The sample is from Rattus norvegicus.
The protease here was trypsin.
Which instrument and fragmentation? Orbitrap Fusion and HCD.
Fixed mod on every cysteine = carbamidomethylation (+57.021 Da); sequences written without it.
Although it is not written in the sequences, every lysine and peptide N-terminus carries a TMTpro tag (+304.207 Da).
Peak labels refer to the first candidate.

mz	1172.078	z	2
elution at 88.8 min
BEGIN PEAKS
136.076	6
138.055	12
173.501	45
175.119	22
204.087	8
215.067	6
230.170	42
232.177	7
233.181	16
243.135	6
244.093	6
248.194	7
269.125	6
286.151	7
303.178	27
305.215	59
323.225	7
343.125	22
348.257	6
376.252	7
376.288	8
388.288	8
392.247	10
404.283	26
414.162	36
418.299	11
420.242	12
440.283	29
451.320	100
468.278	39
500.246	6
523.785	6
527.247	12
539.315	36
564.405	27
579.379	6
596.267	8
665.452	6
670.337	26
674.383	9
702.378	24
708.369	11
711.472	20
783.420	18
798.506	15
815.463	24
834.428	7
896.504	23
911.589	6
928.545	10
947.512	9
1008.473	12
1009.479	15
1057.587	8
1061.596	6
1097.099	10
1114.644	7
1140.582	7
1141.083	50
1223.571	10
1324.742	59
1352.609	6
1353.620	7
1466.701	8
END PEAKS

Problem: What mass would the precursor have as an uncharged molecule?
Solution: 2342.141 Da [(m/z − 1.00728) × 2].

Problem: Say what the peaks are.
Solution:
175.119,y1 +R
303.178,y2 +Q
708.369,y5 +YIE
468.278,b1 +Y
539.315,b2 +A
702.378,b3 +Y
815.463,b4 +L
928.545,b5 +L
1057.587,b6 +E
286.151,y2-NH3
440.283,a1
674.383,a3
136.076,immonium Y
305.215,whole tag

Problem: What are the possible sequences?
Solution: YAYLLESTM(ox)NEYIEQR (prob. 0.99)

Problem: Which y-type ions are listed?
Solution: y1, y2 and y5.

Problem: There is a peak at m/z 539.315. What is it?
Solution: The ion at m/z 539.315 is b2, corresponding to the first 2 residues (YA), charge 1+.